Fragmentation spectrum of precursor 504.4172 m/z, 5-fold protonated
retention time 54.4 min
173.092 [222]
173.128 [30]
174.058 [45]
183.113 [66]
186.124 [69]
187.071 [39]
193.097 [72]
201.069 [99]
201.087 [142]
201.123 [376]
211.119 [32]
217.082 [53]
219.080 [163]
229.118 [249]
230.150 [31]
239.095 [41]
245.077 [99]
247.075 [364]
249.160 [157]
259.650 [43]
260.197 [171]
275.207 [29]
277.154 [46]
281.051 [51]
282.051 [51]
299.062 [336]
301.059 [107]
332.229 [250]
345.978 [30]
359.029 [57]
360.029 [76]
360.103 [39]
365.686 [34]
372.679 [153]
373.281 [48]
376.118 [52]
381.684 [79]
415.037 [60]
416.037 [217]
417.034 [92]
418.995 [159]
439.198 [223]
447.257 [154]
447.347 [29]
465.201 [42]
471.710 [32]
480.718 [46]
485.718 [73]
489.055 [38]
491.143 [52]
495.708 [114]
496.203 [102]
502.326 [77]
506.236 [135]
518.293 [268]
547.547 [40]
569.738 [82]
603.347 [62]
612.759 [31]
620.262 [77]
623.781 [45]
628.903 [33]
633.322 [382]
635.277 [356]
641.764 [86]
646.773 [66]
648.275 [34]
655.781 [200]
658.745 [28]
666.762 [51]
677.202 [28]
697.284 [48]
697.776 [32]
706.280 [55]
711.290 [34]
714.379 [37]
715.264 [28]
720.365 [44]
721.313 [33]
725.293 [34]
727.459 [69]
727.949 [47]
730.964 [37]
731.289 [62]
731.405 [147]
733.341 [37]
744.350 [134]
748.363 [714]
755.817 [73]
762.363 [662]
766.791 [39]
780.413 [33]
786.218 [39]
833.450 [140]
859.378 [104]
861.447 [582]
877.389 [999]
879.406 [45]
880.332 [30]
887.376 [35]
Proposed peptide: VEVTKDEGQAEATNMDEDADGKK + a calcium ion in place of two protons (+37.947 Da) (site open) [90%]
Peak labels:
* 877.389 = y8
* 762.363 = y7
* 633.322 = y6
* 201.123 = a2
* 518.293 = y5
* 332.229 = y3
* 229.118 = b2
* 439.198 = y8(2+)
* 447.257 = y4
* 372.679 = y7-H2O(2+)
* 744.350 = y7-H2O
* 495.708 = y9-H2O(2+)
* 859.378 = y8-H2O
* 496.203 = y9-NH3(2+)
* 381.684 = y7(2+)
* 755.817 = b14(2+)
* 376.118 = internal MDE
* 491.143 = internal MDED
* 697.284 = y19(3+)
* 259.650 = y5(2+)
* 360.103 = internal DED
* 766.791 = y14(2+)
* 730.964 = y20(3+)
* 648.275 = b12(2+)
* 612.759 = b11(2+)
* 275.207 = y2

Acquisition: Species of origin: Arabidopsis thaliana. The sample: material: seedling nuclei; time: 10 days old; genotype: DEK3 T313A-GFP (phospho-null); treatment: GFP immunoprecipitation; extract: anti-GFP pull-down of cross-linked nuclear extract. Proteins were cut into peptides with trypsin. Which instrument and fragmentation? Q Exactive and HCD.